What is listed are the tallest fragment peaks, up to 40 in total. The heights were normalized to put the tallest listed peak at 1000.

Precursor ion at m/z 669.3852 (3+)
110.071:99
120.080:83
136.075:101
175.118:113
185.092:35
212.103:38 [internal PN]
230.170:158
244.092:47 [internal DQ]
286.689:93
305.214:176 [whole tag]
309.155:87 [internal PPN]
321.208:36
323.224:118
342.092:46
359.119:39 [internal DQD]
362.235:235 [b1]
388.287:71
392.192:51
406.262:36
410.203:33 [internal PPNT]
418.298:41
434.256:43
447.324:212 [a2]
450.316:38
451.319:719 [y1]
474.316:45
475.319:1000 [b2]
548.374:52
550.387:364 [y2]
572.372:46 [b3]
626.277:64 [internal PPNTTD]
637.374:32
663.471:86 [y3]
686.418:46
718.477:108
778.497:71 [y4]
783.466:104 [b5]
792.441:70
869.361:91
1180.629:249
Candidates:
  (+304.21)-GLPPNTTDQDLVK(+304.21)	0.99
Chemical formula: C76[13C]14H150N18[15N]4O28; Theoretical neutral mass: 2005.1341 Da; Mass error: -0.2 ppm; Matched intensity: 64%; Bond coverage: 8 of 12; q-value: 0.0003; Observed mass: 2005.134 Da

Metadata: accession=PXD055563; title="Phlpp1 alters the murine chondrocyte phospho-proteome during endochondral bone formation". Sample: Mus musculus. Sample conditions: material: chondrocytes; extract: total protein (unenriched); fraction: 02. Protein digestion was performed with trypsin. Acquisition was done on Orbitrap Fusion Lumos.